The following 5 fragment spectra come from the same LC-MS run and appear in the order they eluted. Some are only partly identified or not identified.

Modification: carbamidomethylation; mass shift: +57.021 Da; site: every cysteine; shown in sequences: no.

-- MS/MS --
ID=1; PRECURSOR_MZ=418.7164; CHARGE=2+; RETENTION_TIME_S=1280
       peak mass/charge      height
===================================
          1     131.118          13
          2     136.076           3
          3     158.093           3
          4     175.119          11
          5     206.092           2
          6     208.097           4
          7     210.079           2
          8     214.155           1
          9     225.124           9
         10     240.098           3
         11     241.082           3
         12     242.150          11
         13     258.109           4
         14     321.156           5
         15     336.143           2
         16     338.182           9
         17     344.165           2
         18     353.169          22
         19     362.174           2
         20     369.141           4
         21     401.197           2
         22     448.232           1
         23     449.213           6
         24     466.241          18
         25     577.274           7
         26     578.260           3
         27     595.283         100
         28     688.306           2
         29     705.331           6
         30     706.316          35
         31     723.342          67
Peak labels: 595.283 y4, 723.342 y5, 706.316 y5-NH3, 353.169 y5-H2O++, 466.241 y3, 175.119 y1, 242.150 b2, 225.124 b2-NH3, 338.182 y2, 577.274 y4-H2O, 705.331 y5-H2O, 449.213 y3-NH3, 321.156 y2-NH3, 258.109 QE internal, 136.076 imm Y, 578.260 y4-NH3, 158.093 y1-NH3, 240.098 QE-H2O internal, 362.174 y5++, 214.155 a2, 448.232 y3-H2O
Candidates, best first:
#1 IQEQYR	99%
Modified residues: none
Mass error: -0.7 ppm
Species: Homo sapiens
Measured neutral mass: 835.418 Da

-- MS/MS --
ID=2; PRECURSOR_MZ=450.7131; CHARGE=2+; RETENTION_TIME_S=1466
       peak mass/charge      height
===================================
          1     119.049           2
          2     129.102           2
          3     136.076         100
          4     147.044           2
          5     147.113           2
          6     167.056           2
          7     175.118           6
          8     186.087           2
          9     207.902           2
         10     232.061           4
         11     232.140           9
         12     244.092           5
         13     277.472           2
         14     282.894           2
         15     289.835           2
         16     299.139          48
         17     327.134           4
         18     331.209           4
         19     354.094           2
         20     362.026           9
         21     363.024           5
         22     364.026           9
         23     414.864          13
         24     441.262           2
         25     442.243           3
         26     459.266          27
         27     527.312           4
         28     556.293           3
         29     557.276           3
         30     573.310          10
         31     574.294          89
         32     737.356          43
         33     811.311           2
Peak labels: 136.076 imm Y, 574.294 y5, 299.139 a2, 737.356 y6, 459.266 y4, 232.140 y2, 175.118 y1, 244.092 N(deam)Q internal, 331.209 y3, 327.134 b2, 442.243 y4-NH3
Candidates, best first:
#1 YYN(deam)QVGR	99%
Modified residues: deamidation on N3
Mass error: -2.3 ppm
Species: Homo sapiens
Measured neutral mass: 899.412 Da

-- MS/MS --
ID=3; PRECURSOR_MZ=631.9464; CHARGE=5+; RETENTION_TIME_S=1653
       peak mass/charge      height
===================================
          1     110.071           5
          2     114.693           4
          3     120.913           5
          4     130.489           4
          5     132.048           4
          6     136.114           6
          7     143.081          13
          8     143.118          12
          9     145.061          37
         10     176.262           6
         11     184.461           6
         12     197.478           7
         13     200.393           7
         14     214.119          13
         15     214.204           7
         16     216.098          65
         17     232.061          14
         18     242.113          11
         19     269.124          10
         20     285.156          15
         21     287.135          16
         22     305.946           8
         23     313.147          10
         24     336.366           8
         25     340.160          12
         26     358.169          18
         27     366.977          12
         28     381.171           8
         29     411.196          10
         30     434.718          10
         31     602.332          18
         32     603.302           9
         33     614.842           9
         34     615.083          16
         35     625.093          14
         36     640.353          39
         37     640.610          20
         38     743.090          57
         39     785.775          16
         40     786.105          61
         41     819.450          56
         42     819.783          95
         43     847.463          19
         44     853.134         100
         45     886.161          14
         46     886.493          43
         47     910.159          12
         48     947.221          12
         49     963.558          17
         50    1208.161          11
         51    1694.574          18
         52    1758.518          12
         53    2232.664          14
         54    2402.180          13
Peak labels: 853.134 y23+++, 819.783 y22+++ isotope, 216.098 b3, 819.450 y22+++, 145.061 b2, 358.169 b5, 963.558 y17++, 287.135 b4, 785.775 y21+++, 285.156 AAAA internal, 886.161 y24+++, 214.119 AAA internal, 340.160 b5-H2O, 269.124 b4-H2O, 411.196 b6-H2O, 110.071 imm H
Candidates, best first:
#1 SGAAAAAVTTETAQHAQGAKPQVQPQKRKPK	90%
Modified residues: none
Mass error: -0.1 ppm
Species: Homo sapiens
Measured neutral mass: 3154.696 Da

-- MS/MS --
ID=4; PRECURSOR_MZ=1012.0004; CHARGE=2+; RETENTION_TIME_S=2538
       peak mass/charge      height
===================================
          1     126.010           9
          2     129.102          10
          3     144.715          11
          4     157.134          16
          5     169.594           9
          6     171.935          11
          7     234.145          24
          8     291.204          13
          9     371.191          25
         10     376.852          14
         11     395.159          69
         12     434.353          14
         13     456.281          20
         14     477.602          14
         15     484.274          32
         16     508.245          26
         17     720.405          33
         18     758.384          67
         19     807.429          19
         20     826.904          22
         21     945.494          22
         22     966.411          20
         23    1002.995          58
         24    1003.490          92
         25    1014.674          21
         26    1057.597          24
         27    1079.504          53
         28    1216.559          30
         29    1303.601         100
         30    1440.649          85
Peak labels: 1303.601 y11, 1003.490 parent-NH3++, 1440.649 y12, 1002.995 parent-H2O++, 1079.504 y9, 720.405 b7, 484.274 b5, 1216.559 y10, 371.191 b4, 234.145 y2, 826.904 y14++, 966.411 y8, 456.281 a5, 807.429 b8, 157.134 a2, 129.102 y1-H2O
Candidates, best first:
#1 ALADLVHSHIQSN(deam)ELCSK	55%
#2 ALADLVHSHIQ(deam)SNELCSK	35%
Species: Homo sapiens
Measured neutral mass: 2021.986 Da

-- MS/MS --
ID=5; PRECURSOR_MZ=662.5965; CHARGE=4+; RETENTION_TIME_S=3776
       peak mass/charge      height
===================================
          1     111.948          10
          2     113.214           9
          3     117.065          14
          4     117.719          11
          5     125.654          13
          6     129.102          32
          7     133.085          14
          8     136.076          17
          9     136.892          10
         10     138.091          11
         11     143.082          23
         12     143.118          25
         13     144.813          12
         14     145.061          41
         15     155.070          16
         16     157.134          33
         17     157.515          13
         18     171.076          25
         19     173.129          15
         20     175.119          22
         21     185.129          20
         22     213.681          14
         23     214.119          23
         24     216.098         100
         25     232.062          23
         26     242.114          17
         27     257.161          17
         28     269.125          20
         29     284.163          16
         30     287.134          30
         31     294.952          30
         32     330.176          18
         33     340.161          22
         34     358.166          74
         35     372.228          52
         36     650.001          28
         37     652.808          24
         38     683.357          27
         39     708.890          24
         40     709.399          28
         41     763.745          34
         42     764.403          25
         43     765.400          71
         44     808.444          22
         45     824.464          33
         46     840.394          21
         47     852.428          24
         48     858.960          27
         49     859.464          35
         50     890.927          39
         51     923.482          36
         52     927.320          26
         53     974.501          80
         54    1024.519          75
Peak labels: 216.098 b3, 1024.519 b22++, 358.166 b5, 372.228 y3, 145.061 b2, 923.482 y17++, 859.464 y16++ isotope, 763.745 y22+++, 824.464 y7, 129.102 y1-H2O, 287.134 b4, 858.960 y16++, 683.357 b22+++, 764.403 y14-NH3++, 708.890 y13++, 214.119 AAA internal, 143.082 AA internal, 808.444 y15++, 340.161 b5-H2O, 269.125 b4-H2O, 330.176 a5, 257.161 y2-H2O, 117.065 a2, 138.091 y2++
Candidates, best first:
#1 SGAAAAAVTTETAQHAQGAKPQVQPQK with an M+1 precursor	90%
Modified residues: none
Species: Homo sapiens
Measured neutral mass: 2646.357 Da (M+1 peak)

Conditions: The material is from Homo sapiens. The proteins had been digested by trypsin. The peptide ions were fragmented by HCD.